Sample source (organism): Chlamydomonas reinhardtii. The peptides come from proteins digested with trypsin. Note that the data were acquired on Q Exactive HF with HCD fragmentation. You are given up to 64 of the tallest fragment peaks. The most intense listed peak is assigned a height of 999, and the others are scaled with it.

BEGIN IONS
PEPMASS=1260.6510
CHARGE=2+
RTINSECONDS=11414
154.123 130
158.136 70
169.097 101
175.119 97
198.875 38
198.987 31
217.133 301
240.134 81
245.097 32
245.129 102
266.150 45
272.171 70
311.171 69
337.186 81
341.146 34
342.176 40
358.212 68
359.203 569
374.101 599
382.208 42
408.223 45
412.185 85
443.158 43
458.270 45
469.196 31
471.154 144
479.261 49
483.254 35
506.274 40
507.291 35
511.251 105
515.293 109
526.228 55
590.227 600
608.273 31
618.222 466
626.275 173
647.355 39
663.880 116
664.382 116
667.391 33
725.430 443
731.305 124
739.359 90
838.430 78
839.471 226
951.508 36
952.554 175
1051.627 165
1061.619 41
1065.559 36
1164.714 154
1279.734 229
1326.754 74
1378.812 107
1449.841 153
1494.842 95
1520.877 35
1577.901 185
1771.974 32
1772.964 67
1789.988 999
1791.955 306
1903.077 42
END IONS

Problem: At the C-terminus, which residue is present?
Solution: Residue: arginine (R).

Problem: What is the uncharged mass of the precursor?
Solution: 2519.287 Da, obtained as 2 × (m/z − 1.00728).

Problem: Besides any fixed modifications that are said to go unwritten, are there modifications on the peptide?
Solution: Yes. Modification list: cyclisation to pyroglutamate on the N-terminus and oxidation on M3.

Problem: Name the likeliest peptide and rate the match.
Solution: (-17.03)-QDM(+15.99)PFLPDGAAVDIVLNPLGVPSR
Confidence: almost certain, 99%

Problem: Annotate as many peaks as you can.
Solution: 175.119 [y1] | 217.133 [int. PF-CO] | 245.097 [int. M(+15.99)P] | 245.129 [int. PF] | 341.146 [int. PDGA] | 342.176 [y3-NH3] | 358.212 [int. PFL] | 359.203 [y3] | 374.101 [b3] | 382.208 [int. NPLG] | 412.185 [int. PDGAA] | 443.158 [a4] | 458.270 [y4] | 471.154 [b4] | 511.251 [int. PDGAAV] | 515.293 [y5] | 590.227 [a5] | 618.222 [b5] | 725.430 [y7] | 731.305 [b6] | 839.471 [y8] | 952.554 [y9] | 1051.627 [y10] | 1164.714 [y11] | 1279.734 [y12] | 1378.812 [y13] | 1449.841 [y14] | 1520.877 [y15] | 1577.901 [y16] | 1771.974 [y18-H2O] | 1772.964 [y18-NH3] | 1789.988 [y18] | 1903.077 [y19]

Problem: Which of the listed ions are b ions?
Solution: b3, b4, b5 and b6.

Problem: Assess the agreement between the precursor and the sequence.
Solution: The deviation from the calculated m/z of 1260.6438 is +5.7 ppm.

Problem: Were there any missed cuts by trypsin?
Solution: There are none.